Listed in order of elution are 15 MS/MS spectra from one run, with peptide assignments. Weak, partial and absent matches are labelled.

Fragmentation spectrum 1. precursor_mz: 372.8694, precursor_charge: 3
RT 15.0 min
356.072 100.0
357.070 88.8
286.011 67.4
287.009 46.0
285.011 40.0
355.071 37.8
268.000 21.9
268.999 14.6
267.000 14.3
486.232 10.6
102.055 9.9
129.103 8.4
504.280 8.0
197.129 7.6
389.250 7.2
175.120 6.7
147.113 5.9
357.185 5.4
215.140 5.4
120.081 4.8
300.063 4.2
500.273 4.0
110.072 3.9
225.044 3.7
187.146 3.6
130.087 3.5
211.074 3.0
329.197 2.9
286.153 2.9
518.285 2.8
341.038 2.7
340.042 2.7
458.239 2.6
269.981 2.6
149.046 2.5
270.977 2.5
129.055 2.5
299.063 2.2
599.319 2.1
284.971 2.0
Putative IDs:
#1 REAEIELEK [90%]
Formula: C47H81N13O18
Precursor error: +3.7 ppm
Matched intensity: 11%
Bond coverage: 5 of 8
Taxon: Saccharomyces cerevisiae
Order not fixed by the main ion series: R1-E2, E6-E8
Annotation: 102.055 imm. E | 129.103 y1-H2O | 130.087 y1-NH3 | 147.113 y1 | 286.153 b2 | 329.197 a3 | 357.185 b3 | 458.239 a4 | 486.232 b4 | 500.273 y4-H2O | 518.285 y4 | 599.319 b5

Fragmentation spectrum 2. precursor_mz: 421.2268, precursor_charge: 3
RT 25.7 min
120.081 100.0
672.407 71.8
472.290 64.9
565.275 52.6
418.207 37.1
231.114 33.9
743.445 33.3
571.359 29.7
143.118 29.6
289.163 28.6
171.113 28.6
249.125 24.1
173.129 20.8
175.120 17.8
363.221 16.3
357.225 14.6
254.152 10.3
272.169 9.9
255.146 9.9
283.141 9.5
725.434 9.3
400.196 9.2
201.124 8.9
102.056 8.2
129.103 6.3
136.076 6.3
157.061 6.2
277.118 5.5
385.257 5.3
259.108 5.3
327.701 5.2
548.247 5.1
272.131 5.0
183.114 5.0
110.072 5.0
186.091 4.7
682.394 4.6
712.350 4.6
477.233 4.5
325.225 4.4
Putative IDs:
#1 KDSIDIIDNTK [60%]
Annotation: 129.103 y1-H2O | 477.233 y4
Looks chimeric with: VATVSLPR (2+), giving 171.113 b2 | 175.120 y1 | 385.257 y3 | 472.290 y4 | 571.359 y5 | 672.407 y6 | 743.445 y7

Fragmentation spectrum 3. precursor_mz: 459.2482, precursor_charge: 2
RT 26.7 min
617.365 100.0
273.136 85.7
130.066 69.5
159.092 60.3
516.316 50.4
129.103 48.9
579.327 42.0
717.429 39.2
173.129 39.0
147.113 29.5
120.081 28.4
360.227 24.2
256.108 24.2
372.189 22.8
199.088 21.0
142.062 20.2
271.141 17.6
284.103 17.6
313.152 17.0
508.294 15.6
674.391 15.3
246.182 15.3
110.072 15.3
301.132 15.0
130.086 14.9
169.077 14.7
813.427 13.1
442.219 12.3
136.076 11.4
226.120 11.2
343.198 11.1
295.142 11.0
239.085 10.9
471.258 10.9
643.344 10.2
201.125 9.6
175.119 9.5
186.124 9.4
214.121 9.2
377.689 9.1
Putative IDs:
#1 NWTGVNVK [99%]
Formula: C41H64N12O12
Precursor error: +5.6 ppm
Matched intensity: 53%
Bond coverage: 5 of 7
Taxon: Saccharomyces cerevisiae
Order not fixed by the main ion series: N1-W2, G4-V5
Annotation: 129.103 y1-H2O | 130.086 y1-NH3 | 147.113 y1 | 159.092 imm. W | 186.124 int. VN-CO | 214.121 int. VN | 246.182 y2 | 271.141 int. GVN | 273.136 a2 | 284.103 b2-NH3 | 301.132 b2 | 343.198 y3-NH3 | 360.227 y3 | 372.189 int. TGVN | 516.316 y5 | 617.365 y6

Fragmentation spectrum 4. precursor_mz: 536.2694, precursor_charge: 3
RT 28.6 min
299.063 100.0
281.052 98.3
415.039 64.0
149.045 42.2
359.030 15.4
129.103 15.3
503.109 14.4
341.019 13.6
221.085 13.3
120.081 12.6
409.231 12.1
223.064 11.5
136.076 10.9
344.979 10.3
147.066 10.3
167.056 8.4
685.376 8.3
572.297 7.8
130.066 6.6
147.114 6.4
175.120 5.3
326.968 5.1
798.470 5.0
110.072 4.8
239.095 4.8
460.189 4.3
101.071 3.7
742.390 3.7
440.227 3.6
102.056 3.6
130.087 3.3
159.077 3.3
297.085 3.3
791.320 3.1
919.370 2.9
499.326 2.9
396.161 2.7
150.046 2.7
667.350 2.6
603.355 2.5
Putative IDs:
#1 TGTETM(ox)TALLYPHR [90%]
Formula: C69H111N19O23S
Precursor error: +2.7 ppm
Matched intensity: 12%
Bond coverage: 6 of 13
Taxon: Saccharomyces cerevisiae
Order not fixed by the main ion series: T1-G2, T3-A8, P12-H13
Annotation: 102.056 imm. E | 110.072 imm. H | 136.076 imm. Y | 159.077 b2 | 175.120 y1 | 409.231 y3 | 572.297 y4 | 685.376 y5 | 791.320 b8-H2O | 798.470 y6

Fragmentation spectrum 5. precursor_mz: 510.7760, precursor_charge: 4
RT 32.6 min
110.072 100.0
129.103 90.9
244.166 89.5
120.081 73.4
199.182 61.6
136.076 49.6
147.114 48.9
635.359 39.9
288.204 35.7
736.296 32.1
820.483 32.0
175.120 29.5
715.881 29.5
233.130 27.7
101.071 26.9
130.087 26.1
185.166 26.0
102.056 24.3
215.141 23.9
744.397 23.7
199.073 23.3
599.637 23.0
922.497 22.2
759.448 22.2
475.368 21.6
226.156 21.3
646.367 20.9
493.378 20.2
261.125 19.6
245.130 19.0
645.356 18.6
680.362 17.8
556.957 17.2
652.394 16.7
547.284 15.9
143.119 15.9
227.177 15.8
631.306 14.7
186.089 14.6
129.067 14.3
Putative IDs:
#1 LLEQHYAEHVGKPFFPK [90%]
Formula: C98H142N24O24
Precursor error: +5.9 ppm
Matched intensity: 59%
Bond coverage: 5 of 16
Taxon: Saccharomyces cerevisiae
Order not fixed by the main ion series: E3-V10, G11-K12, P13-F15
Annotation: 101.071 imm. Q | 102.056 imm. E | 110.072 imm. H | 120.081 imm. F | 129.103 y1-H2O | 130.087 y1-NH3 | 136.076 imm. Y | 147.114 y1 | 199.182 a2 | 226.156 y2-H2O | 227.177 b2 | 244.166 y2 | 245.130 int. PF | 599.637 b15 3+ | 635.359 y5 | 820.483 y7

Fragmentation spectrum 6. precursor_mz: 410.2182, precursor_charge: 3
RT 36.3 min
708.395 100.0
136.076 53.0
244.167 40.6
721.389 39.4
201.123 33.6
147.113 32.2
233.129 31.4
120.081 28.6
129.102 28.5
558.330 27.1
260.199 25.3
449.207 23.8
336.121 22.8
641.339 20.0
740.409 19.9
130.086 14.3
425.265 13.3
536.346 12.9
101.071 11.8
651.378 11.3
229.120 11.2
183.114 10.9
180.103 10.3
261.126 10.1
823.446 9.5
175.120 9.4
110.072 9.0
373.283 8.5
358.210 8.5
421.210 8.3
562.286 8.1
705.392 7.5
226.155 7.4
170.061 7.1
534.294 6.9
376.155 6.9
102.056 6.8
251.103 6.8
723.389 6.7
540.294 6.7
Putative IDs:
#1 LDIM(ox)VTDHLR [99%]
Formula: C52H89N15O17S
Precursor error: +3.7 ppm
Matched intensity: 18%
Bond coverage: 6 of 9
Taxon: Saccharomyces cerevisiae
Order not fixed by the main ion series: L1-D2, I3-M4, H8-L9
Annotation: 110.072 imm. H | 175.120 y1 | 201.123 a2 | 229.120 b2 | 425.265 y3 | 540.294 y4 | 641.339 y5 | 723.389 y6-NH3 | 740.409 y6 | 823.446 y7-CH4SO

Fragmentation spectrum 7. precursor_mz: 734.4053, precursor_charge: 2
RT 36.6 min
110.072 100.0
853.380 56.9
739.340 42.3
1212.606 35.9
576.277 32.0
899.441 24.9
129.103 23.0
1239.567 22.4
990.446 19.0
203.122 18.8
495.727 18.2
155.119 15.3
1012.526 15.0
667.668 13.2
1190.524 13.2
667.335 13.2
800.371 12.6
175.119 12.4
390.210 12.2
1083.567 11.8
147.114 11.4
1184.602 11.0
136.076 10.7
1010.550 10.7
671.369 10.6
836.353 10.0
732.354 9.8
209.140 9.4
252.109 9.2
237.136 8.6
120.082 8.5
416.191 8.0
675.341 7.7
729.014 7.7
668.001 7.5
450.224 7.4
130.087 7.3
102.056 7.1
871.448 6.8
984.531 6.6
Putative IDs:
#1 YPNHLIGGADLVAK [60%]
Annotation: 110.072 imm. H | 129.103 y1-H2O | 130.087 y1-NH3 | 136.076 imm. Y | 147.114 y1
Looks chimeric with: SDGRPWTVIAEHNYGEGSAR (3+), giving 175.119 y1 | 390.210 y4 | 416.191 b4 | 576.277 y6 | 739.340 y7 | 800.371 b7 | 853.380 y8 | 899.441 b8 | 1012.526 b9 | 1190.524 y11 | 1212.606 b11

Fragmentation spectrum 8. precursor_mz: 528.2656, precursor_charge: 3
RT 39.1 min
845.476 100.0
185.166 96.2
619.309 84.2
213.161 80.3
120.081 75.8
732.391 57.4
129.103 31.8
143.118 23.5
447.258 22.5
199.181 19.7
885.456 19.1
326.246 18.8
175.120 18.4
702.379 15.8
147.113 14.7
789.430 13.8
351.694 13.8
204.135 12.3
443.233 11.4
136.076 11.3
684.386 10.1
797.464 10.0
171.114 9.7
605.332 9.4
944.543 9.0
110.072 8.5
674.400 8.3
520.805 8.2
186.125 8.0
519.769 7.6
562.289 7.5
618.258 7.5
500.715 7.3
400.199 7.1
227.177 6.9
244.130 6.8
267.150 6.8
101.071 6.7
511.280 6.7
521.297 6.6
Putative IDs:
#1 KDLFDFDPNDKTK [90%]
Formula: C71H107N17O24
Precursor error: +4.7 ppm
Matched intensity: 29%
Bond coverage: 5 of 12
Taxon: Saccharomyces cerevisiae
Order not fixed by the main ion series: K1-D2, L3-D5, F6-D7, N9-T12
Annotation: 120.081 imm. F | 129.103 y1-H2O | 147.113 y1 | 244.130 b2 | 351.694 y6 2+ | 400.199 y7-H2O 2+ | 605.332 y5 | 619.309 b5 | 702.379 y6

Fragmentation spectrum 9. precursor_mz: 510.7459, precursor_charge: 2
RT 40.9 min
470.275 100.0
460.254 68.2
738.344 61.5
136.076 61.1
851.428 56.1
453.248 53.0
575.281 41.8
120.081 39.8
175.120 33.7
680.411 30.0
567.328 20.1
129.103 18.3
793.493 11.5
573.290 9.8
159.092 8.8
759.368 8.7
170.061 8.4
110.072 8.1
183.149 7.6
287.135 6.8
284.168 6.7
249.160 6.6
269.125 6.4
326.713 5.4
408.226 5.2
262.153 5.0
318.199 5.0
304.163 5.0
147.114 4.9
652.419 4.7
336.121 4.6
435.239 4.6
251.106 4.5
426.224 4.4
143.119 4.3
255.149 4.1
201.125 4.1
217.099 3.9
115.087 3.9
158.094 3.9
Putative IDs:
#1 FNWFNHR [98%]
Formula: C49H61N15O10
Precursor error: +4.6 ppm
Matched intensity: 16%
Bond coverage: 4 of 6
Taxon: Saccharomyces cerevisiae
Order not fixed by the main ion series: F1-N2, N5-H6
Annotation: 110.072 imm. H | 120.081 imm. F | 158.094 y1-NH3 | 159.092 imm. W | 175.120 y1 | 426.224 y3 | 573.290 y4 | 759.368 y5

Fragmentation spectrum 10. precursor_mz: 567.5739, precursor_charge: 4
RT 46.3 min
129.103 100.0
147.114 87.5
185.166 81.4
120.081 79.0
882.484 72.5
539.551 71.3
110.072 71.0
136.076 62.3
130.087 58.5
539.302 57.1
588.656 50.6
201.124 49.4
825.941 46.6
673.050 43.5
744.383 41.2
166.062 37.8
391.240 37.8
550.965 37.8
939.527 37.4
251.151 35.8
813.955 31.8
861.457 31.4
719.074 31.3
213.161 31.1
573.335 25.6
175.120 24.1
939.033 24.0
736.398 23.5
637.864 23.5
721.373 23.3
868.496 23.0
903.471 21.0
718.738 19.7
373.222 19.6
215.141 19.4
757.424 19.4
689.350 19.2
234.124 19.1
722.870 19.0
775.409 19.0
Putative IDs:
#1 IHNRPYLVTEGDRVILPFK [90%]
Formula: C105H167N29O27
Precursor error: +3.5 ppm
Matched intensity: 72%
Bond coverage: 7 of 18
Taxon: Saccharomyces cerevisiae
Order not fixed by the main ion series: N3-V8, T9-V14, P17-F18
Annotation: 110.072 imm. H | 120.081 imm. F | 129.103 y1-H2O | 130.087 y1-NH3 | 136.076 imm. Y | 147.114 y1 | 185.166 int. LV-CO | 201.124 int. VT | 213.161 int. LV | 251.151 b2 | 373.222 y3-H2O | 391.240 y3 | 539.302 b9-NH3 2+ | 550.965 b14 3+ | 588.656 b15 3+ | 637.864 y11 2+ | 673.050 y17 3+ | 689.350 b12-H2O 2+ | 718.738 y18 3+ | 719.074 y18 3+ M+1 | 825.941 b14 2+ | 882.484 b15 2+ | 939.033 b16 2+ | 939.527 b16 2+ M+1

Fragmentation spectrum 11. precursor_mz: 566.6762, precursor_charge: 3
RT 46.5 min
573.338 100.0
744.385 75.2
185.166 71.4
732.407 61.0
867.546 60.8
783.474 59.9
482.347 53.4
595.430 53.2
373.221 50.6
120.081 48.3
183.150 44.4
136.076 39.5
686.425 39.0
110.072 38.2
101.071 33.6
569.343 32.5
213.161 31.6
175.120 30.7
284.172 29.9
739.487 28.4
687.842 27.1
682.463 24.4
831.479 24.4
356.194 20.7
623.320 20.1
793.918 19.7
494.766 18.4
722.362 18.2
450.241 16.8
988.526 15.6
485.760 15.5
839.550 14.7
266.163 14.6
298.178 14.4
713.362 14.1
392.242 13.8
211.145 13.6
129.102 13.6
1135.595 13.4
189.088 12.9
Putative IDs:
#1 RLVLLSGQVYTALHK [99%]
Formula: C78H132N22O20
Precursor error: +4.7 ppm
Matched intensity: 39%
Bond coverage: 8 of 14
Taxon: Saccharomyces cerevisiae
Order not fixed by the main ion series: R1-L4, T11-L13, H14-K15
Annotation: 101.071 imm. Q | 110.072 imm. H | 129.102 y1-H2O | 136.076 imm. Y | 266.163 y2-H2O | 284.172 y2 | 482.347 b4 | 569.343 y5 | 595.430 b5 | 682.463 b6 | 732.407 y6 | 739.487 b7 | 831.479 y7 | 839.550 a8 | 867.546 b8

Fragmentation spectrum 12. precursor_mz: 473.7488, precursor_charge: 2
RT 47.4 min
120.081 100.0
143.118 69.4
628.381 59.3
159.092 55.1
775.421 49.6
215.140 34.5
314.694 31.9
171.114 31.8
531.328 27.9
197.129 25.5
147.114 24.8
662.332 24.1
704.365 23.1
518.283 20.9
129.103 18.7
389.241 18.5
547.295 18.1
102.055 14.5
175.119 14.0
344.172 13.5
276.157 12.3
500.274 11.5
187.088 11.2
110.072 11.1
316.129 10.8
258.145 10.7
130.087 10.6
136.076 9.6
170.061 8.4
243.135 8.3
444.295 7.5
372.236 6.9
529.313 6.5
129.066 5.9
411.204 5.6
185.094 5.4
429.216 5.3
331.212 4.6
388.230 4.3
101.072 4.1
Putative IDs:
#1 ELWELEK [99%]
Formula: C44H67N9O14
Precursor error: +2.4 ppm
Matched intensity: 34%
Bond coverage: 5 of 6
Taxon: Saccharomyces cerevisiae
Order not fixed by the main ion series: E1-L2
Annotation: 102.055 a1 | 129.103 y1-H2O | 130.087 y1-NH3 | 147.114 y1 | 159.092 imm. W | 215.140 a2 | 243.135 b2 | 258.145 y2-H2O | 276.157 y2 | 344.172 y5-NH3 2+ | 389.241 y3 | 411.204 b3-H2O | 429.216 b3 | 500.274 y4-H2O | 518.283 y4 | 704.365 y5

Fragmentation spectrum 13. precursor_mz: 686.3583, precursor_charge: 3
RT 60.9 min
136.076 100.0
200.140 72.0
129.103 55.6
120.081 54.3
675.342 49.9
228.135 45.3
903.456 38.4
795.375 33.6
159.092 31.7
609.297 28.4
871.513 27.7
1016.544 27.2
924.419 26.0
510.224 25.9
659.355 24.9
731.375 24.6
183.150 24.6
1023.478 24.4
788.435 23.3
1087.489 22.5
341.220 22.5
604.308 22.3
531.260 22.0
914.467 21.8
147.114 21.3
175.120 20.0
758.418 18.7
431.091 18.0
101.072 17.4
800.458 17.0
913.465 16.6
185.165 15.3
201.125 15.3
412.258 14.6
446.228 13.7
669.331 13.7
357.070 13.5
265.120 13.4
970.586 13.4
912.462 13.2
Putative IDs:
#1 VLKPGGTFAVYEWVM(ox)TDK [90%]
Formula: C96H145N21O27S
Precursor error: +9.3 ppm
Matched intensity: 48%
Bond coverage: 8 of 17
Taxon: Saccharomyces cerevisiae
Order not fixed by the main ion series: V1-F8, M15-D17
Annotation: 120.081 imm. F | 129.103 y1-H2O | 136.076 imm. Y | 147.114 y1 | 159.092 imm. W | 185.165 a2 | 446.228 y4-CH4SO | 510.224 y4 | 531.260 int. PGGTFA | 609.297 y5 | 731.375 y6-CH4SO | 795.375 y6 | 800.458 b8 | 871.513 b9 | 924.419 y7 | 970.586 b10 | 1087.489 y8

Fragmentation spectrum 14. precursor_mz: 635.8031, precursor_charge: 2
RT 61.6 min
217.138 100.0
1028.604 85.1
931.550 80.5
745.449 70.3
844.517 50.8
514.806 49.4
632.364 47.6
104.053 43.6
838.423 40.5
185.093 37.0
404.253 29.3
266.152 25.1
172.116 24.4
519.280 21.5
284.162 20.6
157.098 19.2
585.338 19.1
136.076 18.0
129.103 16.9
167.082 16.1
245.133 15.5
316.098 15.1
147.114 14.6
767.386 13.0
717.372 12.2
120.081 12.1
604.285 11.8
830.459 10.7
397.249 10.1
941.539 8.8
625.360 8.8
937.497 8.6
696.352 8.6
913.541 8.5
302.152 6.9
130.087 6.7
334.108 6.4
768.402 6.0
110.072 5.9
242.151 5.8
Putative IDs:
#1 DSMVAASTWFR [90%]
Formula: C56H83N15O17S
Precursor error: +8.2 ppm
Matched intensity: 15%
Bond coverage: 4 of 10
Taxon: Saccharomyces cerevisiae
Order not fixed by the main ion series: D1-M3, S7-R11
Annotation: 104.053 imm. M | 120.081 imm. F | 316.098 b3-H2O | 334.108 b3 | 696.352 y5 | 767.386 y6 | 838.423 y7 | 937.497 y8

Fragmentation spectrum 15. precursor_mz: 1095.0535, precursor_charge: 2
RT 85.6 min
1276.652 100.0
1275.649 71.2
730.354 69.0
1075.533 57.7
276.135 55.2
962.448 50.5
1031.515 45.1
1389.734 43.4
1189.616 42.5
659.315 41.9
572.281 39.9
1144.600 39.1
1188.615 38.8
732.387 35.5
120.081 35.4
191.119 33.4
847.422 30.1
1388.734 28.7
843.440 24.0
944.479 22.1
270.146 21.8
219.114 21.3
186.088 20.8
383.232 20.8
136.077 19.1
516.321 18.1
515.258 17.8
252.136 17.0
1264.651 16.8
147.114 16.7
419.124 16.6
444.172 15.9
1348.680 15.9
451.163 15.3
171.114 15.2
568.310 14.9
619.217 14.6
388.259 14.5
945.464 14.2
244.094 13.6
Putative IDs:
#1 AENEVLGQGWLFLVENNEK [60%]
Annotation: 120.081 imm. F | 147.114 y1 | 444.172 b4 | 730.354 y12-NH3 2+ | 1348.680 y11

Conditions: Species sampled: Saccharomyces cerevisiae. Sample details: material: mitochondria; genotype: fmp40 deletion; method: Orbitrap Exploris 480, DDA positive mode. Protein digestion was performed with trypsin. Fragmentation: HCD.